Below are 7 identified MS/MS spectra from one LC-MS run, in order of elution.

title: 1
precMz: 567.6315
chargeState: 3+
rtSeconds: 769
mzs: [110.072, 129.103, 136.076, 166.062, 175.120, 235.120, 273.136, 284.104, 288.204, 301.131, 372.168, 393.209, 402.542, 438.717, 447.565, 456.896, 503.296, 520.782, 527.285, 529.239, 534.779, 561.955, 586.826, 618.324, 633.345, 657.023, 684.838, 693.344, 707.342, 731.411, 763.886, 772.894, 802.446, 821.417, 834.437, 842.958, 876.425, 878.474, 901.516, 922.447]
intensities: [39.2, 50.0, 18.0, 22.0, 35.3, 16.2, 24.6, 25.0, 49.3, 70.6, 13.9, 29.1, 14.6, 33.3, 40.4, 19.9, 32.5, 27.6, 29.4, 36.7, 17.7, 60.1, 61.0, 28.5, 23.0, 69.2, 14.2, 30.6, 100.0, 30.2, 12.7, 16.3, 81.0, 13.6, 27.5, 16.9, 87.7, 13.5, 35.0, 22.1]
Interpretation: REQDTERLQQEIR
Match confidence: fairly confident
Other possibilities: none found
Calculated monoisotopic mass: 1699.8602 Da
Residues whose order the peaks leave open: E2-D4, T5-E11
What each peak is: 175.120 is y1; 288.204 is y2; 529.239 is b4; 561.955 is precursor-NH3^3; 586.826 is y9^2; 707.342 is b11^2; 763.886 is b12^2; 772.894 is y12^2

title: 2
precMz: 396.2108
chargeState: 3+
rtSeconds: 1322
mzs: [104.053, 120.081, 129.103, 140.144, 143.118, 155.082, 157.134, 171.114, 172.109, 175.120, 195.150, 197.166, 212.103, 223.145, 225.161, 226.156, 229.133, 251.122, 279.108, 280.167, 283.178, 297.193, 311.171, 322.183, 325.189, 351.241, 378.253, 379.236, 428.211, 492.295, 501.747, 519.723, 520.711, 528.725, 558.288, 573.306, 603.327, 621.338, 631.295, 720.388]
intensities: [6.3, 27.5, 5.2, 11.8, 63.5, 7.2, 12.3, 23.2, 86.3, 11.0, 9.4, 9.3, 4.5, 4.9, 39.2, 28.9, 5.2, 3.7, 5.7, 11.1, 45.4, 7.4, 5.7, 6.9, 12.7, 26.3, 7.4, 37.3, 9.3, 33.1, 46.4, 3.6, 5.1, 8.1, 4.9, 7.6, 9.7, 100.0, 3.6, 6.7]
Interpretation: ALFMETYRR
Match confidence: confident
Other possibilities: none found
Calculated monoisotopic mass: 1185.5965 Da
Residues whose order the peaks leave open: M4-R8
What each peak is: 104.053 is Imm-M; 120.081 is Imm-F; 157.134 is a2; 175.120 is y1; 428.211 is y6^2; 501.747 is y7^2; 558.288 is y8^2

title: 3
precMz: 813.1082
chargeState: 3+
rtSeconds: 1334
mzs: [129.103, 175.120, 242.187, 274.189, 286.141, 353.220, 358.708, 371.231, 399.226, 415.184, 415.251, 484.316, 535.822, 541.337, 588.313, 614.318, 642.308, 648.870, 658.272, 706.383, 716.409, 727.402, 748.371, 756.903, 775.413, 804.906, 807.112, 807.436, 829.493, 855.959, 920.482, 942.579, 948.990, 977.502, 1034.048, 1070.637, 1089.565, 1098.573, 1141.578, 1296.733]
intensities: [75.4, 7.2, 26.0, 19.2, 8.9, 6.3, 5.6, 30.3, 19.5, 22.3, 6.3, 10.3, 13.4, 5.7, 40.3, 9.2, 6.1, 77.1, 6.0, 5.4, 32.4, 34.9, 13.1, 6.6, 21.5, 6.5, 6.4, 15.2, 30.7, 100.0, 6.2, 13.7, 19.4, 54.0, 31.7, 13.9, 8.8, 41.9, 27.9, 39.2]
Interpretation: IKELGGEPTTDPEGAIIKGQEVR
Match confidence: confident
Other possibilities: none found
Calculated monoisotopic mass: 2436.2860 Da
Residues whose order the peaks leave open: P12-E13, G14-A15, G19-E21
What each peak is: 175.120 is y1; 242.187 is b2; 274.189 is y2; 353.220 is b3-H2O; 358.708 is y6^2; 371.231 is b3; 415.184 is internal PTTD; 415.251 is y7^2; 484.316 is b4; 535.822 is y10^2; 541.337 is b5; 588.313 is y5; 648.870 is y12^2; 706.383 is y13^2; 716.409 is y6; 727.402 is b7; 748.371 is b15^2; 756.903 is y14^2; 775.413 is y22^3; 804.906 is b16^2; 807.436 is y15^2; 829.493 is y7; 855.959 is y16^2; 920.482 is y17^2; 942.579 is y8; 948.990 is y18^2; 977.502 is y19^2; 1034.048 is y20^2; 1070.637 is y10; 1089.565 is y21-H2O^2; 1098.573 is y21^2; 1141.578 is b11; 1296.733 is y12

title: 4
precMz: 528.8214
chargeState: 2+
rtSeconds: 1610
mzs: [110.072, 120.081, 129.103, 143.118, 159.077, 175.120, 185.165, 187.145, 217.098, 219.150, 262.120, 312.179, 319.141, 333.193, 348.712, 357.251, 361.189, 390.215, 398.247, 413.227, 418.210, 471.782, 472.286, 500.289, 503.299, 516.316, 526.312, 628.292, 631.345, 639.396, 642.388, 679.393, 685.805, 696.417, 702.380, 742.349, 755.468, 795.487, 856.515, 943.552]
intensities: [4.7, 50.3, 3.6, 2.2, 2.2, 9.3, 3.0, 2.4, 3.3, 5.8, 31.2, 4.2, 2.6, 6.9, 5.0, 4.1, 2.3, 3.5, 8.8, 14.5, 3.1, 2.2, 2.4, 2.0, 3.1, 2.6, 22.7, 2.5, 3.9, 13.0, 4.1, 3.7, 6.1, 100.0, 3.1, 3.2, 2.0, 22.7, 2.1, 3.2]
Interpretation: ISTIGDIPIK
Match confidence: fairly confident
Other possibilities: none found
Calculated monoisotopic mass: 1055.6227 Da
Residues whose order the peaks leave open: D6-I7, P8-K10
What each peak is: 129.103 is y1-H2O; 357.251 is y3; 472.286 is b5; 642.388 is y6; 755.468 is y7; 856.515 is y8; 943.552 is y9
Another precursor seems to contribute: GGFVGLLTHR/2 at m/z 528.80, with 175.120 is y1; 262.120 is b3; 312.179 is y2; 361.189 is b4; 413.227 is y3; 418.210 is b5; 526.312 is y4; 639.396 is y5; 696.417 is y6; 795.487 is y7

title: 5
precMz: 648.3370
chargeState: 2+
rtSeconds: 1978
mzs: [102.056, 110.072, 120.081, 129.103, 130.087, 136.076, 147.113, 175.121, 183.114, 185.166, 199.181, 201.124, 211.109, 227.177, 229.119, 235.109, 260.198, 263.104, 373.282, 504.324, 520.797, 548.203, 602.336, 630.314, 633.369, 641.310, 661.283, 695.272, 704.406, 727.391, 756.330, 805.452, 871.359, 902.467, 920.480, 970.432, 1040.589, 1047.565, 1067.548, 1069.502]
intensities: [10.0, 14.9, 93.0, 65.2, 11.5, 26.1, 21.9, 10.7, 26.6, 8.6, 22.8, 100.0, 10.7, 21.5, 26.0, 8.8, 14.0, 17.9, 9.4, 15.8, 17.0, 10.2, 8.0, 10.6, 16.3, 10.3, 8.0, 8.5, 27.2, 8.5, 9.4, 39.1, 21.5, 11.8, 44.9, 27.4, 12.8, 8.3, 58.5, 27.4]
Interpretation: EVFDTAEMIIK
Match confidence: confident
Other possibilities: none found
Calculated monoisotopic mass: 1294.6479 Da
Residues whose order the peaks leave open: E1-V2
What each peak is: 102.056 is a1; 120.081 is Imm-F; 129.103 is y1-H2O; 130.087 is y1-NH3; 147.113 is y1; 199.181 is internal II-CO; 201.124 is a2; 211.109 is b2-H2O; 227.177 is internal II; 229.119 is b2; 235.109 is internal FD-CO; 260.198 is y2; 263.104 is internal FD; 373.282 is y3; 504.324 is y4; 633.369 is y5; 704.406 is y6; 805.452 is y7; 902.467 is y8-H2O; 920.480 is y8; 1067.548 is y9

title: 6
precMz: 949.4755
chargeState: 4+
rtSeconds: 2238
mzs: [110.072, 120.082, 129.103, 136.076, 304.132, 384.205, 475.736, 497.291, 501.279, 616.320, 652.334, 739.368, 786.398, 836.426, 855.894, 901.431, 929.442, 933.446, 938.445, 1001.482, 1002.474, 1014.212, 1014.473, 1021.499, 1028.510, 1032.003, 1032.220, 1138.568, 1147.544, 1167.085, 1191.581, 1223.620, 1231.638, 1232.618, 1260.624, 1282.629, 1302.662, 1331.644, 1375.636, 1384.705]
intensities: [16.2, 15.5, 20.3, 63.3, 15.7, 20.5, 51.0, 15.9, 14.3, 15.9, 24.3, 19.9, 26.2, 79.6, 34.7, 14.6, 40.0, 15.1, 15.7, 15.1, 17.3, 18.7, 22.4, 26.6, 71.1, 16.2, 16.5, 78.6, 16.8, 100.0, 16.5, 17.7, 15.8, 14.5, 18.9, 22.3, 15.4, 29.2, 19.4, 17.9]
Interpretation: FVHISTDEVYGTLGPEGLFREDTPLAPNSPYSASK
Match confidence: fairly confident
Other possibilities: none found
Calculated monoisotopic mass: 3793.8475 Da
Residues whose order the peaks leave open: F1-H3, S5-E8, G11-T12, P15-F19, R20-T23, P24-L25, P27-N28, P30-K35
What each peak is: 110.072 is Imm-H; 120.082 is Imm-F; 129.103 is y1-H2O; 136.076 is Imm-Y; 384.205 is b3; 475.736 is y9^2; 497.291 is b4; 616.320 is y12^2; 652.334 is y6; 739.368 is y7; 929.442 is b8; 933.446 is y9-NH3; 1021.499 is y10; 1028.510 is b9; 1032.003 is b19^2; 1138.568 is y21^2; 1167.085 is y22^2; 1191.581 is b10; 1223.620 is y23^2; 1231.638 is y12; 1282.629 is b23^2; 1302.662 is y25^2; 1331.644 is b12-H2O

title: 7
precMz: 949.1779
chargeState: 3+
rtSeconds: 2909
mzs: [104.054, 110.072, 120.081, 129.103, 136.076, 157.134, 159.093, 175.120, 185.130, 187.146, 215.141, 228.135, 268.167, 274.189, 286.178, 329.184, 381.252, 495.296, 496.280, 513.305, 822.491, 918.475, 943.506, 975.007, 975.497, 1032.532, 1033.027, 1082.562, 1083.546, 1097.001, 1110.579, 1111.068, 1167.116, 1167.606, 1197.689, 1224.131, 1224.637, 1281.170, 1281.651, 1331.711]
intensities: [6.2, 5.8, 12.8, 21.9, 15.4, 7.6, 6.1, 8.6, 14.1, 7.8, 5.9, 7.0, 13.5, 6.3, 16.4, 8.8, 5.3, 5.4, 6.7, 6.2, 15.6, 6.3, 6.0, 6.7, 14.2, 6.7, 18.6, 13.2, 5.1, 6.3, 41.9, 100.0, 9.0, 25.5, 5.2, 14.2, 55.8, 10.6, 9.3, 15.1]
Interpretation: IATINIGVDYFRPAPLADLMAEAEVR
Match confidence: fairly confident
Other possibilities: none found
Calculated monoisotopic mass: 2844.4844 Da
Residues whose order the peaks leave open: I1-A2, I6-V8, Y10-D18, L19-E24
What each peak is: 104.054 is Imm-M; 120.081 is Imm-F; 136.076 is Imm-Y; 157.134 is a2; 175.120 is y1; 185.130 is b2; 268.167 is b3-H2O; 274.189 is y2; 286.178 is b3; 329.184 is internal TIN; 381.252 is b4-H2O; 495.296 is b5-H2O; 496.280 is b5-NH3; 513.305 is b5; 918.475 is y8; 943.506 is precursor-NH3^3; 975.007 is y17^2; 1032.532 is y18^2; 1167.116 is y21^2; 1224.131 is y22^2

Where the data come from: Species listed for the study: Nitratidesulfovibrio vulgaris str. Hildenborough and Methanococcus maripaludis S2. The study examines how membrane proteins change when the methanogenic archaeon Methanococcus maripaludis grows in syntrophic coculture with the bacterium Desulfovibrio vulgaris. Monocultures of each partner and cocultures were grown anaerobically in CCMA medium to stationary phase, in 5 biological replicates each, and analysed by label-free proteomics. Experimental condition: material: whole cells; medium: CCMA medium, anaerobic, 37 °C; time: stationary phase. Digest: trypsin. Data were collected with HCD fragmentation on Orbitrap Exploris 480.